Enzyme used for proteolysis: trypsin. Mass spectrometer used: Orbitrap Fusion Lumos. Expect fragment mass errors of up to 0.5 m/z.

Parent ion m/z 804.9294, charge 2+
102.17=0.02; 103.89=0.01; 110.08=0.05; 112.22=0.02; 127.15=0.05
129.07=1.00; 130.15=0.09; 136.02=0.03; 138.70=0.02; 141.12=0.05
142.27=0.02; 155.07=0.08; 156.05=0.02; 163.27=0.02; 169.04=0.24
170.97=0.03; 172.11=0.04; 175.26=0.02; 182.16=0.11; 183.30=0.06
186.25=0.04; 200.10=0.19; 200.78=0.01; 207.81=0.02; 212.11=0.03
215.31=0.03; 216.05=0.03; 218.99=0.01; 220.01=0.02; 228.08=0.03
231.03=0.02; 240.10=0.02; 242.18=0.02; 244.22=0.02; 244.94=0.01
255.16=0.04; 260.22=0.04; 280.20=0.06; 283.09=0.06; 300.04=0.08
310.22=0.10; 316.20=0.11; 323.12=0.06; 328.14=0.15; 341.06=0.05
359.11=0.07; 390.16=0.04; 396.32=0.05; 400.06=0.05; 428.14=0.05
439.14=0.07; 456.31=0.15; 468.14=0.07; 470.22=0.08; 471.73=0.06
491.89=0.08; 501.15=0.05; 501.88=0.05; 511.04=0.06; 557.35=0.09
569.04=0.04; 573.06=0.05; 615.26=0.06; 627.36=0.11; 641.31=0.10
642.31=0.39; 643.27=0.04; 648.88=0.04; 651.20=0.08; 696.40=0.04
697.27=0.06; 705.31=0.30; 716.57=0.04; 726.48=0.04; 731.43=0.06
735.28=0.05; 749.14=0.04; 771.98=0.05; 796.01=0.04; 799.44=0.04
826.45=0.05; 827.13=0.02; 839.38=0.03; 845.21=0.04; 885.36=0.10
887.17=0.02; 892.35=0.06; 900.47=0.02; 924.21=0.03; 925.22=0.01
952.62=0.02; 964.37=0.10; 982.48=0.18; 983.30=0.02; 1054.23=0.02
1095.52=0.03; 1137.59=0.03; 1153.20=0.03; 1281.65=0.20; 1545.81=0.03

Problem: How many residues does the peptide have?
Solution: 15 residues in total.

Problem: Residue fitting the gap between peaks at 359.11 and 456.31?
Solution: The spacing comes out at 97.20. That corresponds to proline (P), residue mass 97.05.

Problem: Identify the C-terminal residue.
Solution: R (arginine).

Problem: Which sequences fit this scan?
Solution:
* KAKPAMPQDSVPSPR: 99%

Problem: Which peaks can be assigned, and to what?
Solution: a2 172.11, b2-H2O 182.16, b2 200.10, y2-NH3 255.16, b3-H2O 310.22, b3 328.14, y3 359.11, y4-NH3 439.14, y4 456.31, y9²⁺ 491.89, y10²⁺ 557.35, b6 627.36, y12²⁺ 641.31, y6 642.31, y6+i 643.27, y13²⁺ 705.31, parent-H2O²⁺ 796.01, y8 885.36, y9-H2O 964.37, y9 982.48, y9+i 983.30, y10-H2O 1095.52, y12 1281.65